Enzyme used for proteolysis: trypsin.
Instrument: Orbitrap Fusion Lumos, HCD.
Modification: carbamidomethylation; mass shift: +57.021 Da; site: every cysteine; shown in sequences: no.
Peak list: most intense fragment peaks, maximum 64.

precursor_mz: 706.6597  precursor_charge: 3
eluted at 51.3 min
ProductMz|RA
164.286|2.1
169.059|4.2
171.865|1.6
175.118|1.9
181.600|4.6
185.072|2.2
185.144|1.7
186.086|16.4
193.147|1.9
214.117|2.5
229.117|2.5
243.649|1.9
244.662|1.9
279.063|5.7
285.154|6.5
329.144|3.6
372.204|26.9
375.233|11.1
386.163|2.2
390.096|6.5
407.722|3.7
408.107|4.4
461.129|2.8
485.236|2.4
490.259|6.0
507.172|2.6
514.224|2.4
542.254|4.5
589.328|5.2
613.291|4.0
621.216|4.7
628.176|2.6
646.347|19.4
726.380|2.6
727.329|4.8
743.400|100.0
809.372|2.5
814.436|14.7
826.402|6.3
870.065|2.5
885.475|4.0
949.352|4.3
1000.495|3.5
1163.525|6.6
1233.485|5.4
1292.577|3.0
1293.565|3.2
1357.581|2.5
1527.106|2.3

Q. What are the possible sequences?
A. GQVGGDVNVEM(diox)DAAPGVDLSR - high, 90%

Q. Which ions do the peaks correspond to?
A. 169.059: b2-NH3, 175.118: y1, 186.086: b2, 214.117: internal-VN, 229.117: internal-VE, 279.063: internal-M(diox)D, 285.154: b3, 329.144: internal-DVN, 372.204: y7^2, 375.233: y3, 386.163: internal-GDVN, 390.096: internal-EM(diox)D-H2O, 407.722: y8^2, 408.107: internal-EM(diox)D, 490.259: y4, 507.172: internal-VEM(diox)D, 514.224: b6, 589.328: y5, 613.291: b7, 646.347: y6, 726.380: y7-NH3, 727.329: b8, 743.400: y7, 809.372: b9-NH3, 814.436: y8, 826.402: b9, 885.475: y9, 1000.495: y10, 1163.525: y11, 1292.577: y12

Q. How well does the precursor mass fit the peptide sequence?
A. Theoretical m/z 706.6638; mass error -5.8 ppm.

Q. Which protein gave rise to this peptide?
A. Keratin, type I cytoskeletal 14 (Krt14, Q61781), residues 268 to 288 (other genes whose proteins hold it: 2).

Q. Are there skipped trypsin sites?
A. No missed sites.